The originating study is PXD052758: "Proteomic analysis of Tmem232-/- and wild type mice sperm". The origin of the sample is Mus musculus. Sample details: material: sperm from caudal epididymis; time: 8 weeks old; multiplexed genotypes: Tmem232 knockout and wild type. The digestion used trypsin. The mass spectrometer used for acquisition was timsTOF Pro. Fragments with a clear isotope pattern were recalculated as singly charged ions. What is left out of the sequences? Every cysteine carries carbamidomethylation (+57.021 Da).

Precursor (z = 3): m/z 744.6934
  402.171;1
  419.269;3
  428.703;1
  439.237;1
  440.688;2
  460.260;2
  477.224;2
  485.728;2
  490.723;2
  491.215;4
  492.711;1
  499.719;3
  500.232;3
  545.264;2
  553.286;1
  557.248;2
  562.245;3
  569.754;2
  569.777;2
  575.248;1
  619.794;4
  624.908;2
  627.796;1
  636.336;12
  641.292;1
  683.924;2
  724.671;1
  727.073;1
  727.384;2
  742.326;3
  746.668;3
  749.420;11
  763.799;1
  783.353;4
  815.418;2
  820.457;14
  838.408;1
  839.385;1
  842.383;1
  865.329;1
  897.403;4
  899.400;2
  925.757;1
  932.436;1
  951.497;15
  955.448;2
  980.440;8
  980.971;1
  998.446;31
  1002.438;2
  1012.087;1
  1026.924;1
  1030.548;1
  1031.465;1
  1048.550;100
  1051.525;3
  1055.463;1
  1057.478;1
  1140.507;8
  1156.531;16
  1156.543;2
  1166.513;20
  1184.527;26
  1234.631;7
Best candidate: GVFRYCNTWPMAISMLASK 99%
Monoisotopic mass: 2231.0690 Da
Precursor mass error: -4.7 ppm
Share of listed intensity explained: 78%
Bonds covered: 10 of 18
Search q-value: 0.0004
Protein match: Sorbitol dehydrogenase (Sord, Q64442)
Species: Mus musculus
Order not shown by the fragments: G1-R4, Y5-C6, M15-K19
Assignments:
  402.171;1 [unassigned]
  419.269;3 [unassigned]
  428.703;1 [unassigned]
  439.237;1 [unassigned]
  440.688;2 [b(7)-NH3²⁺]
  460.260;2 [b(4)]
  477.224;2 [unassigned]
  485.728;2 [unassigned]
  490.723;2 [b(8)-H2O²⁺]
  491.215;4 [b(8)-NH3²⁺]
  492.711;1 [unassigned]
  499.719;3 [unassigned]
  500.232;3 [unassigned]
  545.264;2 [unassigned]
  553.286;1 [unassigned]
  557.248;2 [unassigned]
  562.245;3 [unassigned]
  569.754;2 [unassigned]
  569.777;2 [unassigned]
  575.248;1 [unassigned]
  619.794;4 [unassigned]
  624.908;2 [unassigned]
  627.796;1 [unassigned]
  636.336;12 [y(6)]
  641.292;1 [b(10)²⁺]
  683.924;2 [unassigned]
  724.671;1 [unassigned]
  727.073;1 [unassigned]
  727.384;2 [unassigned]
  742.326;3 [b(12)²⁺]
  746.668;3 [unassigned]
  749.420;11 [y(7)]
  763.799;1 [unassigned]
  783.353;4 [b(6)]
  815.418;2 [unassigned]
  820.457;14 [y(8)]
  838.408;1 [unassigned]
  839.385;1 [unassigned]
  842.383;1 [b(14)²⁺]
  865.329;1 [unassigned]
  897.403;4 [b(7)]
  899.400;2 [b(15)-NH3²⁺]
  925.757;1 [unassigned]
  932.436;1 [unassigned]
  951.497;15 [y(9)]
  955.448;2 [b(16)-H2O²⁺]
  980.440;8 [b(8)-H2O]
  980.971;1 [unassigned]
  998.446;31 [b(8)]
  1002.438;2 [unassigned]
  1012.087;1 [unassigned]
  1026.924;1 [unassigned]
  1030.548;1 [y(10)-H2O]
  1031.465;1 [unassigned]
  1048.550;100 [y(10)]
  1051.525;3 [unassigned]
  1055.463;1 [unassigned]
  1057.478;1 [unassigned]
  1140.507;8 [unassigned]
  1156.531;16 [a(9)]
  1156.543;2 [unassigned]
  1166.513;20 [b(9)-H2O]
  1184.527;26 [b(9)]
  1234.631;7 [y(11)]